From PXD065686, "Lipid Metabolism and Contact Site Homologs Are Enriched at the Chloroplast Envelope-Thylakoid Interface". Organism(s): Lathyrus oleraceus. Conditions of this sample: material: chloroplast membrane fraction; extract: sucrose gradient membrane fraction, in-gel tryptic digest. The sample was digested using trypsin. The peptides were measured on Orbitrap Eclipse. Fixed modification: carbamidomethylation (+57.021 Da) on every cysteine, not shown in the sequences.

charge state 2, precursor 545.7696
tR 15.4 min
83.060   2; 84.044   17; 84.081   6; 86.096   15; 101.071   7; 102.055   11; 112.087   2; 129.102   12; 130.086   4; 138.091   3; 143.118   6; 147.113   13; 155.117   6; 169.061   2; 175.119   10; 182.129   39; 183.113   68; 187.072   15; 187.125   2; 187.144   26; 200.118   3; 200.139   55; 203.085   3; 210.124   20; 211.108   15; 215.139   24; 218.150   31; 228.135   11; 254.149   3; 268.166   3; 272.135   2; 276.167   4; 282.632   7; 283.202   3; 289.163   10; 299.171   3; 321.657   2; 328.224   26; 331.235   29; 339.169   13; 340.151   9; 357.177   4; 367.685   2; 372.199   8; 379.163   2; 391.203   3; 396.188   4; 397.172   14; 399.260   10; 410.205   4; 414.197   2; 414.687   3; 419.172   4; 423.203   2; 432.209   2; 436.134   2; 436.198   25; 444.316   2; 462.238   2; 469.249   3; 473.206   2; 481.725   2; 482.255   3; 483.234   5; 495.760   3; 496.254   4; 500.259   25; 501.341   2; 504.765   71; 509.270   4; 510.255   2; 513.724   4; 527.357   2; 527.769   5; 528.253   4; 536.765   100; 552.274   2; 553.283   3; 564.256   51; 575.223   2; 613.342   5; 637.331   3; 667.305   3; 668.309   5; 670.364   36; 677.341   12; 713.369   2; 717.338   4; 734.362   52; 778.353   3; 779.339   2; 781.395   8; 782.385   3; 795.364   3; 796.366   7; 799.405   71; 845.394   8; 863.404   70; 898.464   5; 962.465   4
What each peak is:
84.044,imm(E-18)
86.096,imm(L/I)
101.071,a1
102.055,imm(E)
112.087,imm(R-17)
169.061,internal-EG-18
175.119,y1
187.072,internal-EG
200.139,a2
210.124,b2-18
211.108,b2-17
228.135,b2
272.135,y2-17
282.632,y4^2
289.163,y2
299.171,internal-GLQ
340.151,b3-17
357.177,b3
367.685,y6^2
372.199,y3-64
396.188,b4-18
397.172,b4-17
414.197,b4
419.172,y3-17
423.203,y7-18^2
432.209,y7^2
436.198,y3
500.259,y4-64
509.270,b5-18
510.255,b5-17
536.765,p-18^2
564.256,y4
613.342,y5-64
637.331,b6-18
670.364,y6-64
677.341,y5
717.338,y6-17
734.362,y6
799.405,y7-64
845.394,y7-18
863.404,y7
962.465,y8
Candidate peptides: {"QVEGLQM[Oxidation]NR": "confident, 99%"}
Matched intensity: 58%
Bonds covered: 8 of 8
Neutral mass: 1089.525 Da
Stretches of unproven order: none